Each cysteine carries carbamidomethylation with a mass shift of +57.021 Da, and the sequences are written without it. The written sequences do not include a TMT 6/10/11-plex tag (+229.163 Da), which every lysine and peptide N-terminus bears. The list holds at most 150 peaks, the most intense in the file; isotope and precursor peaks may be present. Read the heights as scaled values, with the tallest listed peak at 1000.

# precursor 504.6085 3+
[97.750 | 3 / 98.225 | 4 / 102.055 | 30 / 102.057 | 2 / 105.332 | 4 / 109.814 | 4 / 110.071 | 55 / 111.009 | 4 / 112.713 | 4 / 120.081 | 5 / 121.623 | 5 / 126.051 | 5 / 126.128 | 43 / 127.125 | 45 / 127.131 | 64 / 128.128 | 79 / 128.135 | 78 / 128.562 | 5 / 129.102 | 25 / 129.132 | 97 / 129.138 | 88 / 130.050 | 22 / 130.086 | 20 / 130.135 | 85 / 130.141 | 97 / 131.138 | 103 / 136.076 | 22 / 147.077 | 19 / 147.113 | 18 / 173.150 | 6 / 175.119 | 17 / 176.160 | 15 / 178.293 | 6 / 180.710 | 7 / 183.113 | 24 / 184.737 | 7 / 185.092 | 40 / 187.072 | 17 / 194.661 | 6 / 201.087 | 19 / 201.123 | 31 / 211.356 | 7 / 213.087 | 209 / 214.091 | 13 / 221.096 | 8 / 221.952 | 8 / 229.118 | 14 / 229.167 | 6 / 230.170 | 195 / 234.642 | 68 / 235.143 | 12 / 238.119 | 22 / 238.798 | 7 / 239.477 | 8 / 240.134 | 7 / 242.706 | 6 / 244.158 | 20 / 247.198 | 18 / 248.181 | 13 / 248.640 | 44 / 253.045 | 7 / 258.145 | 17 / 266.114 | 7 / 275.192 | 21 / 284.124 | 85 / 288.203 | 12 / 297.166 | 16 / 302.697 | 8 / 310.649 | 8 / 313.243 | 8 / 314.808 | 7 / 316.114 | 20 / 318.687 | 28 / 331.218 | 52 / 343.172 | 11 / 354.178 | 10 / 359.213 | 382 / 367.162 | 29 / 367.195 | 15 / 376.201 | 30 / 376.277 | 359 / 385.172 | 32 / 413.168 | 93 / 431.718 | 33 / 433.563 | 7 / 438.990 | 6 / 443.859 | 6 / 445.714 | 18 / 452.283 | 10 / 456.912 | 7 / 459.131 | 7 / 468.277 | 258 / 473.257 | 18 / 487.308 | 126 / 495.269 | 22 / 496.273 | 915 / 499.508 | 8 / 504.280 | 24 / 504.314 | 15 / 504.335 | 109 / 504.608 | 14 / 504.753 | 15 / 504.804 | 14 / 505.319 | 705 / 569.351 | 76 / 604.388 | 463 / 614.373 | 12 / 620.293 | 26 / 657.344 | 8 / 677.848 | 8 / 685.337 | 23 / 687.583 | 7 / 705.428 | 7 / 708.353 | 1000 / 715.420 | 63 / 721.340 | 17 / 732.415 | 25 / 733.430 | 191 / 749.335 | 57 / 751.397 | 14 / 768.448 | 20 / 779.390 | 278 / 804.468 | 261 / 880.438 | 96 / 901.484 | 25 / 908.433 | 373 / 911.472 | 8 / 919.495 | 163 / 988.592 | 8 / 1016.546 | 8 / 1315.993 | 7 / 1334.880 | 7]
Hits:
- EHPDAEVQ(deam)K 95%
Explained intensity: 77% | Backbone bonds with an ion: 7 of 8 | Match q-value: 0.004 | From protein: Thiopurine S-methyltransferase (Tpmt, O55060) | Taxon: Mus musculus | Residues whose order the peaks leave open: V7-Q8
Ion assignments:
* 376.277 = y1
* 604.388 = y3
* 302.697 = y3++
* 733.430 = y4
* 804.468 = y5
* 919.495 = y6
* 1016.546 = y7
* 359.213 = b1
* 496.273 = b2
* 248.640 = b2++
* 297.166 = b3++
* 708.353 = b4
* 779.390 = b5
* 908.433 = b6
* 487.308 = y2-H2O
* 715.420 = y4-H2O
* 901.484 = y6-H2O
* 445.714 = b6-H2O++
* 331.218 = a1
* 468.277 = a2
* 751.397 = a5
* 880.438 = a6
* 504.608 = parent+++
* 185.092 = int(PD-CO)
* 187.072 = int(DA)
* 201.087 = int(AE)
* 201.123 = int(EV-CO)
* 213.087 = int(PD)
* 229.118 = int(EV)
* 284.124 = int(PDA)
* 316.114 = int(DAE)
* 413.168 = int(PDAE)
* 102.055 = immonium E
* 110.071 = immonium H
* 230.170 = cleaved tag
* 126.128 = reporter ion
* 127.125 = reporter ion
* 127.131 = reporter ion
* 128.128 = reporter ion
* 128.135 = reporter ion
* 129.132 = reporter ion
* 129.138 = reporter ion
* 130.135 = reporter ion
* 130.141 = reporter ion
* 131.138 = reporter ion
* 214.091 = int(PD) isotope

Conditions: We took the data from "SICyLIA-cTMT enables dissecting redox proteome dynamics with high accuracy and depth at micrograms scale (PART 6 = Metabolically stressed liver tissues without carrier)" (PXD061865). In terms of species, the sample is from Mus musculus. This study develops SICyLIA-TMT, which labels reduced and reversibly oxidized cysteines with light and heavy iodoacetamide and multiplexes samples with TMT, to quantify cysteine oxidation and protein levels together. This part measures liver tissue from leptin-deficient obese ob/ob mice and lean wild-type mice without a carrier channel, with all samples mixed in one TMT set. The sample: strain: C57BL/6J background; material: liver; tmt channels: wild type and ob/ob mouse livers. Protease: trypsin. Acquisition was done on Orbitrap Fusion Lumos. These are deconvoluted peaks, so an ion of higher charge, the precursor included, can appear at its 1+ m/z.